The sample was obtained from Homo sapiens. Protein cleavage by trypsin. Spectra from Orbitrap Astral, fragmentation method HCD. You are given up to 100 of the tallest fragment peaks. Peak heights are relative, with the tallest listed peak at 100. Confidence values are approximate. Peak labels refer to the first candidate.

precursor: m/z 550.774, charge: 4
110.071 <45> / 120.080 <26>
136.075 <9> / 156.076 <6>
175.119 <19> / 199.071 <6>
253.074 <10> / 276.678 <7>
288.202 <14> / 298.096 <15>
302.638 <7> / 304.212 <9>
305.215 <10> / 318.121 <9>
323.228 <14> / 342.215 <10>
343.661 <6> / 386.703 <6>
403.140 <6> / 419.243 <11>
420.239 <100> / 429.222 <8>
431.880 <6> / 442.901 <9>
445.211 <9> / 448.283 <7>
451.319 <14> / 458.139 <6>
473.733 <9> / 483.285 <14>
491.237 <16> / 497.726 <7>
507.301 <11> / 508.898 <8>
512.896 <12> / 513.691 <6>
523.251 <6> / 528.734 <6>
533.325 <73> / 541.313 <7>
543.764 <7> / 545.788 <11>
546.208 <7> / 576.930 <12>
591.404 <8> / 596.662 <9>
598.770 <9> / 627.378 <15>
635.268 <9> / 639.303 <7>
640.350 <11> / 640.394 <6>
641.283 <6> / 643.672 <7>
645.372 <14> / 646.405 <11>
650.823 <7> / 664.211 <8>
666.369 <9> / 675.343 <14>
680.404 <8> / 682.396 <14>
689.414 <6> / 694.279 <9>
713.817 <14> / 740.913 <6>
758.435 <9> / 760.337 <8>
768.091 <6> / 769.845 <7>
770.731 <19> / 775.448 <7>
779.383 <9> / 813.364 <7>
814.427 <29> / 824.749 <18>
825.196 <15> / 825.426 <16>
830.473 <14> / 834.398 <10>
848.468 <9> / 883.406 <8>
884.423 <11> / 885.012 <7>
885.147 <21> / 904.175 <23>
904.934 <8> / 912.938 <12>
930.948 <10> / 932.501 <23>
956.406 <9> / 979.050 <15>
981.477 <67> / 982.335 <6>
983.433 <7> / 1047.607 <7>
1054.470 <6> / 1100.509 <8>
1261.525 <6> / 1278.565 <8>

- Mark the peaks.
  175.119,y1 +R
288.202,y2 +L
640.350,y5 +QSH
884.423,y7 +ED
981.477,y8 +P
491.237,y8 2+
1278.565,y10 +C[+57.0215]H
834.398,y13 2+ +LEF
420.239,b1 +[+304.2071]-D
533.325,b2 +I
646.405,b3 +L
775.448,b4 +E
1100.509,y9-H2O
1261.525,y10-NH3
694.279,PEDQSH internal
110.071,imm. H
120.080,imm. F
305.215,tag ion

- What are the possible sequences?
  [+304.2071]-DILEFC[+57.0215]HPEDQSHLR - 0.99

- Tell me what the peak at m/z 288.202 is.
  m/z 288.202 = y2; the last 2 residues (LR), charge 1+.

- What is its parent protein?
  Aryl hydrocarbon receptor nuclear translocator 2 (ARNT2, Q9HBZ2), residues 369 to 383.

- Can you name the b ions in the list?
  b1, b2, b3 and b4.